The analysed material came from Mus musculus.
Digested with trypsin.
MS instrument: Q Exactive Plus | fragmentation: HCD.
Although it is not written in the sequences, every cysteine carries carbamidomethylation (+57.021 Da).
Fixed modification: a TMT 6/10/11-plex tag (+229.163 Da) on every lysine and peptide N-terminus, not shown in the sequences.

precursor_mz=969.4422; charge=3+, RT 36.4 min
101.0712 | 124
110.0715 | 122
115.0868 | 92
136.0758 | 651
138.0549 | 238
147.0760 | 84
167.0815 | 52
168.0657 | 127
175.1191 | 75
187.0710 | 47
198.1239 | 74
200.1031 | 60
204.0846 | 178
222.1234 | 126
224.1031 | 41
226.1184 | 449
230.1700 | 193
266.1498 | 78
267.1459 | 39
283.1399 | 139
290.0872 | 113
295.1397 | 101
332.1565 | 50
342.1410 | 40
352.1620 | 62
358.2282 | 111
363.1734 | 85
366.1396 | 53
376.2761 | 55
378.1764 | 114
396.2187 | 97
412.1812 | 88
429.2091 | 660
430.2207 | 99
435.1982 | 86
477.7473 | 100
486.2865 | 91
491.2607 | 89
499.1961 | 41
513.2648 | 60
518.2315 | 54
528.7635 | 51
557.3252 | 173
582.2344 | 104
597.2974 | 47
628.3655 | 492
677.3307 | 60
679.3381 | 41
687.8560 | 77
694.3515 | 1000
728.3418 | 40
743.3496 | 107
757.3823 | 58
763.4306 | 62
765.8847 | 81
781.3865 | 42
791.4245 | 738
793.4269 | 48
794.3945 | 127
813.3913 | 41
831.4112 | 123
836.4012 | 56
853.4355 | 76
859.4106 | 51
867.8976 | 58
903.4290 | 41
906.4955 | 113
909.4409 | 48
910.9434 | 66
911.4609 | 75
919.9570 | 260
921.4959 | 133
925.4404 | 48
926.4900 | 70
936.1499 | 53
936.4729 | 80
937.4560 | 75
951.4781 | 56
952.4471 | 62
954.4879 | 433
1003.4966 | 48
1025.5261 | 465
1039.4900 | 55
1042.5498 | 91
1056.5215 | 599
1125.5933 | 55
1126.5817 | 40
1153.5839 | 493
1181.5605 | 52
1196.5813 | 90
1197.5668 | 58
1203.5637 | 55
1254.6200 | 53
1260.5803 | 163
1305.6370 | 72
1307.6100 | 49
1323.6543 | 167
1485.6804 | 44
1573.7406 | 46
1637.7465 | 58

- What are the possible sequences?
  QQAAYYAQTS[+79.9663]PQGM[+15.9949]PQHPPAPQGQ - 98%

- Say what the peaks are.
  y1 147.08, y3 332.16, y4 429.21, y6 597.30, y7 694.35, y8 831.41, y10 1056.52, y10²⁺ 528.76, y11 1203.56, y12 1260.58, y14 1485.68, y14²⁺ 743.35, b1 358.23, b2 486.29, b3 557.33, b4 628.37, b5 791.42, b6 954.49, b7 1025.53, b8 1153.58, b9 1254.62, y2-NH3 187.07, y4-NH3 412.18, y7-NH3 677.33, y10-NH3 1039.49, y12-CH4SO 1196.58, b6-H2O 936.47, b6-NH3 937.46, b10-H3PO4 1323.65, a5 763.43, a6 926.49, a8 1125.59, internal-PQ-CO 198.12, internal-QA 200.10, internal-PQ 226.12, internal-PPA 266.15, internal-PQG 283.14, internal-PPAPQ 491.26, imm(Q) 101.07, imm(H) 110.07, imm(Y) 136.08, tag ion 230.17

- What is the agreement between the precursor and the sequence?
  Calculated m/z 969.4425 implies an error of -0.3 ppm.